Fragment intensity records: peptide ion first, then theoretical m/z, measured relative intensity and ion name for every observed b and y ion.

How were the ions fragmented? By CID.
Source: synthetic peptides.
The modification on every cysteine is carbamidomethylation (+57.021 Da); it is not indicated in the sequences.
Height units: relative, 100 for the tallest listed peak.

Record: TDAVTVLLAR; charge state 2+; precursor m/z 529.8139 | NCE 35
- 175.12|3.66 y1
- 217.08|13.89 b2
- 246.16|20.13 y2
- 286.20|1.23 y5^2
- 288.12|25.61 b3
- 336.72|0.32 y6^2
- 359.24|40.26 y3
- 386.26|0.61 y7^2
- 387.19|35.33 b4
- 421.78|1.38 y8^2
- 472.32|36.47 y4
- 479.29|0.25 y9^2
- 488.24|10.45 b5
- 571.39|22.55 y5
- 587.30|14.43 b6
- 672.44|100.00 y6
- 700.39|12.84 b7
- 771.51|19.67 y7
- 813.47|15.21 b8
- 842.55|26.25 y8
- 884.51|4.13 b9
- 957.57|0.56 y9

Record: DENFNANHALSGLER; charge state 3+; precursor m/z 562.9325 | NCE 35
- 175.12|2.58 y1
- 209.13|0.42 y3^2
- 237.64|0.11 y4^2
- 245.08|15.73 b2
- 281.15|2.00 y5^2
- 304.16|1.52 y2
- 337.70|0.81 y6^2
- 359.12|5.67 b3
- 373.21|0.36 y7^2
- 417.25|2.55 y3
- 441.74|5.40 y8^2
- 471.69|1.28 b8^2
- 474.27|11.25 y4
- 498.76|23.10 y9^2
- 506.19|11.22 b4
- 507.21|7.51 b9^2
- 534.28|24.48 y10^2
- 591.30|44.87 y11^2
- 607.27|4.83 b11^2
- 620.23|3.73 b5
- 635.78|18.23 b12^2
- 664.84|45.43 y12^2
- 674.38|6.20 y6
- 691.27|3.41 b6
- 692.32|1.08 b13^2
- 721.86|100.00 y13^2
- 745.42|2.64 y7
- 756.84|6.97 b14^2
- 786.38|1.53 y14^2
- 805.31|0.47 b7
- 882.48|1.14 y8
- 942.37|0.25 b8
- 996.52|1.63 y9
- 1013.41|0.85 b9
- 1067.56|0.15 y10
- 1126.49|0.72 b10
- 1270.54|0.20 b12

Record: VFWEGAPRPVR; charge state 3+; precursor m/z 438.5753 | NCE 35
- 137.60|0.04 y2^2
- 175.12|0.25 y1
- 186.12|0.26 y3^2
- 247.14|14.56 b2
- 264.17|0.05 y4^2
- 274.19|0.07 y2
- 312.70|0.48 y5^2
- 348.22|0.62 y6^2
- 371.24|0.44 y3
- 376.73|6.42 y7^2
- 433.22|1.37 b3
- 441.25|0.02 y8^2
- 472.24|0.17 b8^2
- 520.77|0.09 b9^2
- 527.34|0.27 y4
- 534.29|100.00 y9^2
- 562.27|1.06 b4
- 570.30|0.16 b10^2
- 607.83|12.09 y10^2
- 619.29|0.41 b5
- 624.39|0.04 y5
- 690.32|0.11 b6

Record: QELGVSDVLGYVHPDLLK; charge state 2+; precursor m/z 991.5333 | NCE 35
- 371.19|3.19 b3
- 373.28|12.70 y3
- 428.21|2.77 b4
- 488.31|7.58 y4
- 521.29|0.77 y9^2
- 527.28|6.30 b5
- 585.36|89.36 y5
- 614.31|6.37 b6
- 627.37|4.59 y11^2
- 684.88|4.34 y12^2
- 699.36|1.61 b13^2
- 722.42|61.96 y6
- 728.40|13.92 y13^2
- 729.34|12.54 b7
- 747.88|7.92 b14^2
- 777.93|5.29 y14^2
- 805.40|32.25 b15^2
- 806.44|9.03 y15^2
- 821.49|42.16 y7
- 828.41|22.44 b8
- 862.98|38.31 y16^2
- 918.48|18.97 b17^2
- 927.50|26.88 y17^2
- 941.49|24.91 b9
- 984.55|12.73 y8
- 998.52|2.10 b10
- 1041.57|100.00 y9
- 1154.66|55.03 y10
- 1161.58|10.30 b11
- 1253.73|33.81 y11
- 1260.65|11.52 b12
- 1368.75|15.60 y12
- 1397.71|30.74 b13
- 1455.78|40.94 y13
- 1494.76|2.87 b14
- 1554.85|2.19 y14
- 1609.79|3.94 b15
- 1611.87|9.25 y15
- 1722.87|3.24 b16
- 1724.96|4.97 y16
- 1835.95|1.93 b17
- 1854.00|1.39 y17

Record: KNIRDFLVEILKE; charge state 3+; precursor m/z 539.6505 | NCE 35
- 195.12|1.49 y3^2
- 243.15|5.29 b2
- 251.67|0.92 y4^2
- 256.67|0.61 b4^2
- 276.16|24.94 y2
- 314.18|13.49 b5^2
- 316.19|1.19 y5^2
- 356.23|4.36 b3
- 365.72|7.79 y6^2
- 387.72|4.27 b6^2
- 389.24|15.97 y3
- 422.26|5.74 y7^2
- 444.26|27.61 b7^2
- 493.79|64.70 b8^2
- 495.80|5.04 y8^2
- 502.32|28.76 y4
- 512.33|7.04 b4
- 553.31|0.80 y9^2
- 558.31|31.40 b9^2
- 614.86|74.17 b10^2
- 627.36|5.43 b5
- 631.36|58.35 y10^2
- 631.37|58.35 y5
- 671.40|75.24 b11^2
- 687.90|21.66 y11^2
- 730.43|33.06 y6
- 735.45|86.47 b12^2
- 744.92|100.00 y12^2
- 774.43|5.47 b6
- 843.52|3.84 y7
- 887.51|13.01 b7
- 986.58|6.96 b8
- 990.59|8.23 y8
- 1105.61|0.47 y9
- 1115.62|4.28 b9
- 1228.70|5.58 b10
- 1341.79|3.14 b11

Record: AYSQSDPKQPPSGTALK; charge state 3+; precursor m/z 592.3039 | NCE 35
- 166.12|0.07 y3^2
- 235.11|9.27 b2
- 245.16|0.28 y5^2
- 260.20|1.94 y2
- 322.14|2.76 b3
- 331.23|0.70 y3
- 337.20|2.85 y7^2
- 385.72|49.10 y8^2
- 432.28|3.81 y4
- 439.21|1.57 b8^2
- 449.75|1.29 y9^2
- 450.20|3.02 b4
- 489.30|3.14 y5
- 503.24|20.86 b9^2
- 513.80|0.99 y10^2
- 537.23|2.12 b5
- 551.76|8.50 b10^2
- 562.33|84.18 y11^2
- 576.34|4.19 y6
- 600.29|0.71 b11^2
- 619.84|5.26 y12^2
- 643.80|1.78 b12^2
- 652.26|18.51 b6
- 663.36|13.53 y13^2
- 672.31|0.65 b13^2
- 673.39|11.93 y7
- 727.39|11.66 y14^2
- 749.31|1.20 b7
- 758.36|16.31 b15^2
- 770.44|100.00 y8
- 770.90|100.00 y15^2
- 814.90|2.15 b16^2
- 852.43|3.18 y16^2
- 877.41|9.45 b8
- 898.50|2.09 y9
- 1005.46|18.02 b9
- 1026.59|0.06 y10
- 1123.65|1.15 y11
- 1444.67|0.03 b14

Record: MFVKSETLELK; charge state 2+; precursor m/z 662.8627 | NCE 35
- 260.20|17.82 y2
- 279.12|38.04 b2
- 302.19|0.35 y5^2
- 378.18|21.34 b3
- 389.24|8.81 y3
- 410.23|0.61 y7^2
- 474.27|8.90 y8^2
- 502.32|3.05 y4
- 506.28|5.49 b4
- 523.81|29.49 y9^2
- 533.27|4.50 b9^2
- 589.81|3.37 b10^2
- 593.31|2.98 b5
- 597.34|18.30 y10^2
- 603.37|15.92 y5
- 722.35|6.37 b6
- 732.41|9.63 y6
- 819.45|100.00 y7
- 823.40|3.53 b7
- 936.49|5.01 b8
- 947.54|49.02 y8
- 1046.61|28.05 y9
- 1065.53|30.79 b9
- 1178.61|12.56 b10
- 1193.68|4.95 y10